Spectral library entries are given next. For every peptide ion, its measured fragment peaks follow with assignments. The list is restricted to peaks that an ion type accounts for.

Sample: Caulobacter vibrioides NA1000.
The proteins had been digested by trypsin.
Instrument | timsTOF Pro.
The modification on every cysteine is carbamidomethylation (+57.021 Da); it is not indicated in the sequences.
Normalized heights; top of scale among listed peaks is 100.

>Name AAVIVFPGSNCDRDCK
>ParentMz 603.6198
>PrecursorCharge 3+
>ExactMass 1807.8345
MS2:
242.150 / 4 = b3
307.140 / 12 = y2
355.230 / 5 = b4
383.266 / 4 = AVIV internal
454.301 / 5 = b5
578.278 / 10 = y4
678.278 / 26 = y11 2+
833.882 / 9 = y14 2+
1054.408 / 4 = y8
1111.425 / 4 = y9
1190.458 / 32 = y10-H2O
1208.478 / 100 = y10
1454.616 / 31 = y12
1567.703 / 36 = y13
//
How sure: firm

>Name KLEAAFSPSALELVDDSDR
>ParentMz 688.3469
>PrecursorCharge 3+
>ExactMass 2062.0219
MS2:
243.134 / 12 = LE internal
371.228 / 4 = b3
377.179 / 10 = y3
474.713 / 8 = y8 2+
492.205 / 12 = y4
498.254 / 16 = PSALE internal
513.302 / 10 = b5
549.298 / 6 = b11-H2O 2+
590.207 / 4 = y5-NH3
607.230 / 100 = y5
658.818 / 7 = y12 2+
660.371 / 18 = b6
706.300 / 99 = y6
747.404 / 26 = b7
819.385 / 45 = y7
913.478 / 33 = b9-H2O
930.417 / 7 = y8-H2O
931.491 / 11 = b9
948.428 / 37 = y8
984.517 / 22 = b10-H2O
1002.524 / 66 = b10
1087.622 / 4 = a11
1115.610 / 41 = b11
1226.645 / 4 = b12-H2O
1244.652 / 35 = b12
1357.741 / 5 = b13
//
How sure: firm